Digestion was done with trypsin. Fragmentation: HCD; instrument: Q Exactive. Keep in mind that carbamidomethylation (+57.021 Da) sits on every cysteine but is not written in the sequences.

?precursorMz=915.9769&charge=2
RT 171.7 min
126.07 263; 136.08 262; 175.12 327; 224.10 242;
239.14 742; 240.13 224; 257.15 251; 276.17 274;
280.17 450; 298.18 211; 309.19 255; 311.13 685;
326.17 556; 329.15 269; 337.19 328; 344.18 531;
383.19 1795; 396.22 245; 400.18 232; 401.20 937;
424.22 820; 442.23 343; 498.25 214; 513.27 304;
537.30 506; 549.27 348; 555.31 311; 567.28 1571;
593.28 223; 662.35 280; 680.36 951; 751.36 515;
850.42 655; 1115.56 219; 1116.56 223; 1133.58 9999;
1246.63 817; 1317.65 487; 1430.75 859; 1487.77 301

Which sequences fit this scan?
(ac)-TLSGPSIPSVVASSTETR (secure, 99%)

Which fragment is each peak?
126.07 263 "unknown"; 136.08 262 "unknown"; 175.12 327 "y1"; 224.10 242 "unknown";
239.14 742 "b2-H2O"; 240.13 224 "unknown"; 257.15 251 "b2"; 276.17 274 "y2";
280.17 450 "int. PSI-H2O"; 298.18 211 "int. PSI"; 309.19 255 "unknown"; 311.13 685 "unknown";
326.17 556 "b3-H2O"; 329.15 269 "int. SGPS"; 337.19 328 "unknown"; 344.18 531 "b3";
383.19 1795 "b4-H2O"; 396.22 245 "unknown"; 400.18 232 "unknown"; 401.20 937 "b4";
424.22 820 "unknown"; 442.23 343 "unknown"; 498.25 214 "b5"; 513.27 304 "unknown";
537.30 506 "unknown"; 549.27 348 "unknown"; 555.31 311 "unknown"; 567.28 1571 "b6-H2O";
593.28 223 "y5"; 662.35 280 "unknown"; 680.36 951 "b7-H2O"; 751.36 515 "y7";
850.42 655 "y8"; 1115.56 219 "y11-H2O"; 1116.56 223 "y11-NH3"; 1133.58 9999 "y11";
1246.63 817 "unknown"; 1317.65 487 "unknown"; 1430.75 859 "y14"; 1487.77 301 "y15"

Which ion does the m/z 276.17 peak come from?
The ion at m/z 276.17 is y2, corresponding to the last 2 residues (TR), charge 1+.

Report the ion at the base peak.
The annotation at m/z 1133.58 is y11, which stands for the last 11 residues (PSVVASSTETR), charge 1+.

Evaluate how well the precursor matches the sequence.
Against the calculated m/z of 915.9758, the error is +1.2 ppm.

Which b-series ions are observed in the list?
b2, b3, b4 and b5.